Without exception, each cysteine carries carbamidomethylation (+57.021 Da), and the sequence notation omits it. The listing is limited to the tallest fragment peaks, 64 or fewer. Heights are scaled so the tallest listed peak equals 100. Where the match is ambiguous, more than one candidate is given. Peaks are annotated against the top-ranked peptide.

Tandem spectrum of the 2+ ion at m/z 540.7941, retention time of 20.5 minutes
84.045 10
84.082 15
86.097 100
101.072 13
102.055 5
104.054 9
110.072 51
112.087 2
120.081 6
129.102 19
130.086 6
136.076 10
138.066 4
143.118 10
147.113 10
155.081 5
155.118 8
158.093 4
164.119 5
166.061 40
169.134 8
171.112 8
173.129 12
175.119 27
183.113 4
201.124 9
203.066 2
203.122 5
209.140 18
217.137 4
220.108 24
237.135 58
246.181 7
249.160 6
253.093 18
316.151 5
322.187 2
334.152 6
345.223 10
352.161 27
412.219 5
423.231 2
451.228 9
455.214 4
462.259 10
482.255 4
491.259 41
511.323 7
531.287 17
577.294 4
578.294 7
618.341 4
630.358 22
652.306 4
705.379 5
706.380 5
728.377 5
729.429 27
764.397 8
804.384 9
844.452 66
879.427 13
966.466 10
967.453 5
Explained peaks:
Imm-E-H2O	84.045
Imm-L/I	86.097
Imm-E	102.055
Imm-H	110.072
Imm-R-NH3	112.087
internal GI-CO	143.118
y(1)-NH3	158.093
internal GI	171.112
y(1)	175.119
a(2)	209.140
b(2)	237.135
internal HD	253.093
b(3)-H2O	334.152
y(3)	345.223
b(3)	352.161
a(4)	423.231
b(4)	451.228
y(9)-H2O^2	482.255
y(9)^2	491.259
y(5)	531.287
y(6)	630.358
y(7)	729.429
y(8)	844.452
ID: VHDVVGEGIR (very high, 99%)
Mods: none | Mass error: +1.2 ppm | Explained intensity: 61% | Bonds covered: 7 of 9 | Protein match: SWIM zinc finger domain protein (MXAN_0141, Q1DFZ9) | Residues: 455-464

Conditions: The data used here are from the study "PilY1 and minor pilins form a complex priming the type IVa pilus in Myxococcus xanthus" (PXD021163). The origin of the sample is Myxococcus xanthus DK 1622. Sample details: strain: DK1622 derivative. The peptides result from digestion with trypsin. For these measurements the instrument was Q Exactive.